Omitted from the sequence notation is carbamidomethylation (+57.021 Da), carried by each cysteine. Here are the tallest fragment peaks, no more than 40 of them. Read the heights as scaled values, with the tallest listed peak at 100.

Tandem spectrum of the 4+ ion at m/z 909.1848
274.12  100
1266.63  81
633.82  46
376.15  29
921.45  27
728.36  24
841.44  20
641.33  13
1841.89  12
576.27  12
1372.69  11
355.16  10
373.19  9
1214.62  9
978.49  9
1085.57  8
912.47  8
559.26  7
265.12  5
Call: SWVNQM(ox)ESQTGEASKLPYDVTPEQALSHEEVK - 90%
Molecular formula: C156H241N41O57S; Theoretical neutral mass: 3632.6941 Da; Precursor error: +4.4 ppm; Explained intensity: 89%; Cleavages seen: 8 of 31; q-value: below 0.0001; Organism: Mus musculus; Neutral mass: 3632.710 Da; Order not fixed by the main ion series: S1-W2, N4-L16, P17-T21, P22-Q24, H28-K32
Annotated peaks: 274.12 b2, 355.16 internal-PEQ, 373.19 b3, 376.15 internal-PYD, 576.27 internal-PYDVT, 633.82 y11 2+, 641.33 y5, 728.36 y6, 841.44 y7, 912.47 y8, 921.45 y16 2+, 1266.63 y11, 1841.89 y16

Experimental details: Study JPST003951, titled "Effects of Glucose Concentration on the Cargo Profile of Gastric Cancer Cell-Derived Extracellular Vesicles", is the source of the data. The specimen is from Mus musculus. The study asks how glucose availability shapes the cargo of extracellular vesicles released by gastric cancer cells. GAN-KP mouse gastric cancer cells were cultured in normal glucose, high glucose or long-term high glucose (a model of chronic diabetes), and EVs from the conditioned media were profiled by proteomics and transcriptomics. Recorded for this sample: strain: GAN-KP gastric cancer cells; material: extracellular vesicles from conditioned medium. The enzyme used for digestion was trypsin. The data come from Q Exactive.